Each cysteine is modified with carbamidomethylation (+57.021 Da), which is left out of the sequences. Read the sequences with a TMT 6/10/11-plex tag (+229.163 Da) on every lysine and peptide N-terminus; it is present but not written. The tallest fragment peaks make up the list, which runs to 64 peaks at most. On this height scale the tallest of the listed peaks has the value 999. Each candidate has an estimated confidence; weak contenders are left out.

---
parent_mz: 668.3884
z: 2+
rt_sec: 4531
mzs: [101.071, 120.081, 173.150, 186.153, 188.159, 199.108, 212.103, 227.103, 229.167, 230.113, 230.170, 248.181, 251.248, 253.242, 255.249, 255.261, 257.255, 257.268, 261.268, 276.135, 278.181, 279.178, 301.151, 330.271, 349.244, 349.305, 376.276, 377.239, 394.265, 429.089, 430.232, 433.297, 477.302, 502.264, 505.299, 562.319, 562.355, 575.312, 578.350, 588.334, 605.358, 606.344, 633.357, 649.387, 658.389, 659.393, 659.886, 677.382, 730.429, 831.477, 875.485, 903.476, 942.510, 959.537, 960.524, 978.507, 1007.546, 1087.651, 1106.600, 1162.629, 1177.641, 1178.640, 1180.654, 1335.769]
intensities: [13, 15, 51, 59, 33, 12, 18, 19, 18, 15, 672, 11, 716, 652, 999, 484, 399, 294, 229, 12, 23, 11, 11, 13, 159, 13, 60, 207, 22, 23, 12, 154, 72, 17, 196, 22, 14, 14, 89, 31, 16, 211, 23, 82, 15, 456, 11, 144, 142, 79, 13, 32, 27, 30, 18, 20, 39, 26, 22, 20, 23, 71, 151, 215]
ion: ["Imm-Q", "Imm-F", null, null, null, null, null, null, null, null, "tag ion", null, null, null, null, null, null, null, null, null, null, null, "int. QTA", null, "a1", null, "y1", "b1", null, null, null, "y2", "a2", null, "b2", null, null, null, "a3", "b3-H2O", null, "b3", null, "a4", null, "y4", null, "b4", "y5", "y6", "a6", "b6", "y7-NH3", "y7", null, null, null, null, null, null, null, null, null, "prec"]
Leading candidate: FQTAPEGK (very high, 99%)
Precursor mass error: +1.7 ppm
Explained intensity: 40%
Cleavages seen: 6 of 7
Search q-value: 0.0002

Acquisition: Organism of origin: Cyprinodon variegatus. The protease here was trypsin. Which instrument? LTQ Orbitrap Elite.